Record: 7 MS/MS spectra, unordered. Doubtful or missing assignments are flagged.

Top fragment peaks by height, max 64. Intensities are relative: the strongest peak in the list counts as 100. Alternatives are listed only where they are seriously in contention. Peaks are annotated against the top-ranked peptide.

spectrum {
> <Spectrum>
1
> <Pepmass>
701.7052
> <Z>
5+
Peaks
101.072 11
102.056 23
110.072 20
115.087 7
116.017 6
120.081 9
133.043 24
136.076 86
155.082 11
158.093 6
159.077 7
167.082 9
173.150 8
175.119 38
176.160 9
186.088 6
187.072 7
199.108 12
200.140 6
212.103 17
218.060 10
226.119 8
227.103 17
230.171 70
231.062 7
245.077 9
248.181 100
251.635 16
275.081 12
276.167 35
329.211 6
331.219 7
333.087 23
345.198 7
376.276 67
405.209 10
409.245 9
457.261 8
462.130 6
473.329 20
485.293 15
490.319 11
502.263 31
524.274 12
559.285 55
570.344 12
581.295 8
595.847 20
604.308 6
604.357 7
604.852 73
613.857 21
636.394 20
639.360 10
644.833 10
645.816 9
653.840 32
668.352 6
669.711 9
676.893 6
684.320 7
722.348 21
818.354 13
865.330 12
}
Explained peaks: no assignments
Sequence: none found

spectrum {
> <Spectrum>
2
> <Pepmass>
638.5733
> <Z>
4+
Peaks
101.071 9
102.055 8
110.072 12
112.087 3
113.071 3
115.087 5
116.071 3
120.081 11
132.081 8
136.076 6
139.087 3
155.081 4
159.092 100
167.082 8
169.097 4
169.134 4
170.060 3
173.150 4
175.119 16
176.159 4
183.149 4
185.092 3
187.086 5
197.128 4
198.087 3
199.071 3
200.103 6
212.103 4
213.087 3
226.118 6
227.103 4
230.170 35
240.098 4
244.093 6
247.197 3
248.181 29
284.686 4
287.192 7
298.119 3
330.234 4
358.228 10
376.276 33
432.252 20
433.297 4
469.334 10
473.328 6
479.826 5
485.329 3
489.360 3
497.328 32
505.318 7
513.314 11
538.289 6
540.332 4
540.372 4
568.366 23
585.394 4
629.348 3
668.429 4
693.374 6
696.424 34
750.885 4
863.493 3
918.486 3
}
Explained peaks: no assignments
Sequence: none found

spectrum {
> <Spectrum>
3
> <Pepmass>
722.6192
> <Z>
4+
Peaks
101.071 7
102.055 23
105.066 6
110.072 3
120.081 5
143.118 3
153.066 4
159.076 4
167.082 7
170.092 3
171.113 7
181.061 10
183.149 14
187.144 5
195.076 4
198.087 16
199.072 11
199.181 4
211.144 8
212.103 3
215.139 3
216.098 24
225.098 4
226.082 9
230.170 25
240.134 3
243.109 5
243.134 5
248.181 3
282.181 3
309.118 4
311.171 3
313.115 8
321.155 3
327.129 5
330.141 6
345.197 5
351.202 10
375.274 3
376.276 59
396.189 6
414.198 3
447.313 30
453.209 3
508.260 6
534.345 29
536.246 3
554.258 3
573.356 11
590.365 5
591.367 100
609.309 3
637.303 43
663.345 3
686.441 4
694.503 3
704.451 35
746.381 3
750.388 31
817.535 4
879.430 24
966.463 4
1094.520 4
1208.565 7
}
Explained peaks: no assignments
Sequence: unknown

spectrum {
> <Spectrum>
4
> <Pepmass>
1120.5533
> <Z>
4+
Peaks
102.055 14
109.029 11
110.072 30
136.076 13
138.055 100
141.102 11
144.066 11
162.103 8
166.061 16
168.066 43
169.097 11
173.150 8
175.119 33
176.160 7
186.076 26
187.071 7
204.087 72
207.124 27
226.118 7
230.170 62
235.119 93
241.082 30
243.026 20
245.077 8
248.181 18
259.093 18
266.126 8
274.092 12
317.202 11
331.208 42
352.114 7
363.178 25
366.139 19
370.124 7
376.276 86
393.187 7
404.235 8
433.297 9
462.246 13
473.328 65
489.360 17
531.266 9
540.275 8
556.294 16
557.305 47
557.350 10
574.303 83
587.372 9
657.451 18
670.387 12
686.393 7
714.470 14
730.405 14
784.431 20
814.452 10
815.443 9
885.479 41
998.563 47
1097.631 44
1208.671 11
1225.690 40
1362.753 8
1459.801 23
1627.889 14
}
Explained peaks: no assignments
Sequence: not identified

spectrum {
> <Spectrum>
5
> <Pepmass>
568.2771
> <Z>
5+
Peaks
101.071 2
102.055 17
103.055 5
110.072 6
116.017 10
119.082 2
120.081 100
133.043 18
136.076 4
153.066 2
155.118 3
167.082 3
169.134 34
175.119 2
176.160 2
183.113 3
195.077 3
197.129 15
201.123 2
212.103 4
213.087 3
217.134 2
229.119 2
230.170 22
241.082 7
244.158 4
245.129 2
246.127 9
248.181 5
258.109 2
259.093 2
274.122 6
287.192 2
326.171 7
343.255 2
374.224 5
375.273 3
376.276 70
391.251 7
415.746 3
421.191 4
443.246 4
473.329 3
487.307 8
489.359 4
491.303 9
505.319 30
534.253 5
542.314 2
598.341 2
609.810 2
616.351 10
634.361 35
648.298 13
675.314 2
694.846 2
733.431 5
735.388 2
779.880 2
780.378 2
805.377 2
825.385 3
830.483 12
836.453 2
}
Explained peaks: 376.276 is y1 | 505.319 is y2 | 634.361 is y3 | 733.431 is y4 | 830.483 is y5 | 415.746 is y5²⁺ | 287.192 is b1 | 374.224 is b2 | 534.253 is b3 | 648.298 is b4 | 609.810 is b9²⁺ | 487.307 is y2-H2O | 244.158 is y2-H2O²⁺ | 616.351 is y3-H2O | 694.846 is b11-H3PO4²⁺ | 825.385 is b13-H3PO4²⁺ | 169.134 is int. PV-CO | 183.113 is int. LS-H2O | 197.129 is int. PV | 201.123 is int. LS | 217.134 is int. FP-CO | 229.119 is int. VE | 241.082 is int. EE-H2O | 245.129 is int. FP | 246.127 is int. C[+57.0215]L-CO | 259.093 is int. EE | 274.122 is int. C[+57.0215]L | 326.171 is int. PVE | 421.191 is int. C[+57.0215]LF | 102.055 is Imm-E | 120.081 is Imm-F | 133.043 is Imm-C(cam) | 230.170 is whole tag
Sequence: [+229.1629]-GSC[+57.0215]NLSRVDS[+79.9663]TTC[+57.0215]LFPVEEK[+229.1629] (0.50); alternatively [+229.1629]-GSC[+57.0215]NLSRVDST[+79.9663]TC[+57.0215]LFPVEEK[+229.1629] (0.30); alternatively [+229.1629]-GSC[+57.0215]NLSRVDSTT[+79.9663]C[+57.0215]LFPVEEK[+229.1629] (0.10); alternatively [+229.1629]-GSC[+57.0215]NLS[+79.9663]RVDSTTC[+57.0215]LFPVEEK[+229.1629] (0.10)
The doubt is over which residue is modified.

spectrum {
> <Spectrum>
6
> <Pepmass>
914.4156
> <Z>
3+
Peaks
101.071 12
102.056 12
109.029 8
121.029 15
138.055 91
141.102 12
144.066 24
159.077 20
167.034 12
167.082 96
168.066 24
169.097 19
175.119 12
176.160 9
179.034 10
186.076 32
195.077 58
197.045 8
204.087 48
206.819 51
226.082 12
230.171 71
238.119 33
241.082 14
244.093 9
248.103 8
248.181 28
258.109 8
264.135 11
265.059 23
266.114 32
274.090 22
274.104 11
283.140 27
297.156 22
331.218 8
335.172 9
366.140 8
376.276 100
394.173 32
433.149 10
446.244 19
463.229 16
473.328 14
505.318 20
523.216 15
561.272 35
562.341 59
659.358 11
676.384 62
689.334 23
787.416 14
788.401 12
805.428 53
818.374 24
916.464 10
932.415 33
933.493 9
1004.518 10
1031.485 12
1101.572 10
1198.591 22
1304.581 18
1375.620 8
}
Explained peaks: 376.276 is y1 | 505.318 is y2 | 562.341 is y3 | 676.384 is y4 | 805.428 is y5 | 933.493 is y6 | 1004.518 is y7 | 1101.572 is y8 | 331.218 is b1 | 446.244 is b2 | 561.272 is b3 | 689.334 is b4 | 818.374 is b5 | 932.415 is b6 | 1031.485 is b7 | 1304.581 is b10 | 1375.620 is b11 | 659.358 is y4-NH3 | 787.416 is y5-H2O | 788.401 is y5-NH3 | 916.464 is y6-NH3 | 258.109 is int. ADA | 274.104 is int. SAD | 297.156 is int. PAQ | 433.149 is int. APS[+79.9663]P | 101.071 is Imm-Q | 102.056 is Imm-E | 230.171 is whole tag
Sequence: [+229.1629]-TDDQENVSADAPS[+79.9663]PAQENGEK[+229.1629] picked at isotope +1 (0.98)
Mods: a TMT 6/10/11-plex tag on the N-terminus, phosphorylation on S13 and a TMT 6/10/11-plex tag on K21
Monoisotopic mass: 2739.2278 Da

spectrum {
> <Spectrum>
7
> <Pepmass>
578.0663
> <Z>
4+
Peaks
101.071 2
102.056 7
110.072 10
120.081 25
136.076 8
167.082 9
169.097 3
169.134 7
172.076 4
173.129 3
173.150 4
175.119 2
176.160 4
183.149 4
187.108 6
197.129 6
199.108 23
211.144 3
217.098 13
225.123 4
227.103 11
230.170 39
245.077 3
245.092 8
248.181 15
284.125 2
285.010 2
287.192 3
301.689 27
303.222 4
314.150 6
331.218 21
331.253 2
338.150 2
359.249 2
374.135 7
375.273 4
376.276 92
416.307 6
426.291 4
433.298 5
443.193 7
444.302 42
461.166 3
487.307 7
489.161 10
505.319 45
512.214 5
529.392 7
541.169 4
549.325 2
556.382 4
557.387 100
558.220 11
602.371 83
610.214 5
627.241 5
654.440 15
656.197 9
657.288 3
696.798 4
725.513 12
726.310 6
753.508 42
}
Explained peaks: 376.276 is y1 | 505.319 is y2 | 602.371 is y3 | 301.689 is y3²⁺ | 331.218 is b1 | 444.302 is b2 | 557.387 is b3 | 654.440 is b4 | 753.508 is b5 | 359.249 is y1-NH3 | 487.307 is y2-H2O | 426.291 is b2-H2O | 303.222 is a1 | 416.307 is a2 | 529.392 is a3 | 725.513 is a5 | 169.134 is int. PV-CO | 183.149 is int. LP-CO | 197.129 is int. PV | 199.108 is int. PE-CO | 211.144 is int. LP | 227.103 is int. PE | 245.077 is int. ED | 102.056 is Imm-E | 120.081 is Imm-F | 230.170 is whole tag
Sequence: [+229.1629]-TLLPVPSFEDVS[+79.9663]IPEK[+229.1629] (0.50); alternatively [+229.1629]-TLLPVPS[+79.9663]FEDVSIPEK[+229.1629] (0.50)
The doubt is over which residue is modified.

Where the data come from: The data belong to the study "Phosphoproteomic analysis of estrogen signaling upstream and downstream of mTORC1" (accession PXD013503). Biological source: Homo sapiens. Note that the instrument was Q Exactive.